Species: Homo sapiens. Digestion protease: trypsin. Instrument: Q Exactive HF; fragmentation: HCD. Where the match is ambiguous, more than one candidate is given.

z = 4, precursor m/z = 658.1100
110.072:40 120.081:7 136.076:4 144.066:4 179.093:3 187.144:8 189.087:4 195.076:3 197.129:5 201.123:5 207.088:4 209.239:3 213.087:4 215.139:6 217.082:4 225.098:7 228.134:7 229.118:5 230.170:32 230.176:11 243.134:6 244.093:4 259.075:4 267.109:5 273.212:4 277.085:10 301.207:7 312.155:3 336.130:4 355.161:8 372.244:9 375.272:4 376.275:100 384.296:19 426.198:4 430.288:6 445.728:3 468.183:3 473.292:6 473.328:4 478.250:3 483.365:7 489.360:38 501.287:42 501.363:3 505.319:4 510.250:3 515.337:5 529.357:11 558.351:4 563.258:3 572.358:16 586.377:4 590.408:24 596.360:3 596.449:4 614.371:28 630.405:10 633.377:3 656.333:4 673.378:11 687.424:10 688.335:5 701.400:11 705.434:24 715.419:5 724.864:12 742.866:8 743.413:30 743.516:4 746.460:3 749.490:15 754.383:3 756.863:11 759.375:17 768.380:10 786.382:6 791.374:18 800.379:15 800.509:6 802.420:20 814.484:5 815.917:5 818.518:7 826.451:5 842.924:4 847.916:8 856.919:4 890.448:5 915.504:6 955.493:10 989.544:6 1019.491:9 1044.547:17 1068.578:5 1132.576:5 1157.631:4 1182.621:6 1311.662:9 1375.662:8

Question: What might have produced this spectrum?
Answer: [TMT6plex]-AAELEM[Oxidation]ELNEHSLVIDTLK[TMT6plex]
ID confidence: secure, 99%

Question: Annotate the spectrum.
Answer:
mz,ion
110.072,immonium H
187.144,internal TL-CO
189.087,internal DT-CO
197.129,internal TL-H2O
201.123,internal SL
207.088,internal HS-H2O
215.139,internal TL
217.082,internal DT
225.098,internal HS
228.134,internal LN
229.118,internal ID
230.170,intact tag
243.134,internal EL
244.093,internal NE
259.075,internal EM[Oxidation]-H2O
267.109,internal EH
273.212,a1
277.085,internal EM[Oxidation]
301.207,b1
372.244,b2
376.275,y1
468.183,internal NEHS
473.292,a3
489.360,y2
501.287,b3
586.377,a4
590.408,y3
596.360,b4-H2O
614.371,b4
687.424,y4-H2O
705.434,y4
715.419,a5
743.413,b5
756.863,b11²⁺
791.374,b12-H2O²⁺
800.379,b12²⁺
800.509,y5-H2O
818.518,y5
826.451,b6-CH4SO
847.916,b13-H2O²⁺
856.919,b13²⁺
890.448,b6
955.493,b7-CH4SO
1019.491,b7
1068.578,b8-CH4SO
1132.576,b8
1182.621,b9-CH4SO
1311.662,b10-CH4SO
1375.662,b10

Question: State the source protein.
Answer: Prefoldin subunit 2 (PFDN2, Q9UHV9), residues 44 to 62.

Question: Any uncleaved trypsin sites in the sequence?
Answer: Count: 0.

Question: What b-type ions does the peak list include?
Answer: b1, b2, b3, b4, b5, b6, b7, b8, b10, b11, b12 and b13.

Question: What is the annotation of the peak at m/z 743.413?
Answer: That's b5 at m/z 743.413, in other words the first 5 residues (AAELE), charge 1+.